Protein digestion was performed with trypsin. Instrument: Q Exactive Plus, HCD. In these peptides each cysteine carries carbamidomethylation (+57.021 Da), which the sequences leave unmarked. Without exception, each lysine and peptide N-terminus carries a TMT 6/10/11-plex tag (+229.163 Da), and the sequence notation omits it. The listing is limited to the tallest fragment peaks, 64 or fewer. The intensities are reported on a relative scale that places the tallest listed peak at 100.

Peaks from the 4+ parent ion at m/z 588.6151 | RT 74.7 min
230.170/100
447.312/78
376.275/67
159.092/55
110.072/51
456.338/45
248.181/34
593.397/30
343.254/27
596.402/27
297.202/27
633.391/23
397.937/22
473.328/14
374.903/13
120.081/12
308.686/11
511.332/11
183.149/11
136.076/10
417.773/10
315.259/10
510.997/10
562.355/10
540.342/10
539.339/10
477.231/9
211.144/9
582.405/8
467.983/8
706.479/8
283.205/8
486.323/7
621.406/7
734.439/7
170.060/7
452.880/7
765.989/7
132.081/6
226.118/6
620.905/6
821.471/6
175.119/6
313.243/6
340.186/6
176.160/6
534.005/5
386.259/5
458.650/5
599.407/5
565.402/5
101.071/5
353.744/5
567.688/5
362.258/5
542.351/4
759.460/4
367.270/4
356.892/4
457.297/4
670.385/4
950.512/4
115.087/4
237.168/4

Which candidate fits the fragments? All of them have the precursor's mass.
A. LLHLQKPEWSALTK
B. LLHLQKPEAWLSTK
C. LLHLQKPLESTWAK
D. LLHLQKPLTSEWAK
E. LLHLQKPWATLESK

Option C.

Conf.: secure
Peak labels: tag ion = 230.17 | y2 = 447.31 | y1 = 376.28 | imm. W = 159.09 | imm. H = 110.07 | b2 = 456.34 | b3 = 593.40 | b1 = 343.25 | b6++ = 596.40 | b3++ = 297.20 | y3 = 633.39 | b6+++ = 397.94 | y3-NH3++ = 308.69 | b9+++ isotope = 511.33 | internal PL-CO = 183.15 | b5++ = 417.77 | a1 = 315.26 | b9+++ = 511.00 | internal PL = 211.14 | b8+++ = 467.98 | b4 = 706.48 | internal QK = 486.32 | y4 = 734.44 | b9++ = 765.99 | y5 = 821.47 | internal PLE = 340.19 | internal LQK = 599.41 | a3 = 565.40 | imm. Q = 101.07 | b4++ = 353.74 | y9++ = 759.46 | y6 = 950.51